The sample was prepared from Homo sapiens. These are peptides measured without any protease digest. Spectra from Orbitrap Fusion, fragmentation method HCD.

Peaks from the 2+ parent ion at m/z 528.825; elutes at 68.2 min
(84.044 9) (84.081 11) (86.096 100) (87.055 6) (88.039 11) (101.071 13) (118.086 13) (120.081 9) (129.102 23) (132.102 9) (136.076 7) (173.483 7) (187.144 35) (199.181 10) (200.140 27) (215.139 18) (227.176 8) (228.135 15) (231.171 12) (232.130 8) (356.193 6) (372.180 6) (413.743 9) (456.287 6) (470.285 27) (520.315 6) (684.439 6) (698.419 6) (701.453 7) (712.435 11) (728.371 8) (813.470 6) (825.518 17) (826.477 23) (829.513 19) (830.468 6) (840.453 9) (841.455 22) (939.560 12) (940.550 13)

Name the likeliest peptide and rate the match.
NLQKLTQLV
Match confidence: 0.99

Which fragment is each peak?
118.086 y1, 231.171 y2, 701.453 y6, 829.513 y7, 228.135 b2, 356.193 b3, 698.419 b6, 826.477 b7, 413.743 b7++, 939.560 b8, 470.285 b8++, 87.055 a1, 200.140 a2, 520.315 p-NH3++, 187.144 int(LT-CO), 215.139 int(LT), 84.044 imm. Q-NH3, 84.081 imm. K-NH3, 86.096 imm. L/I, 101.071 imm. Q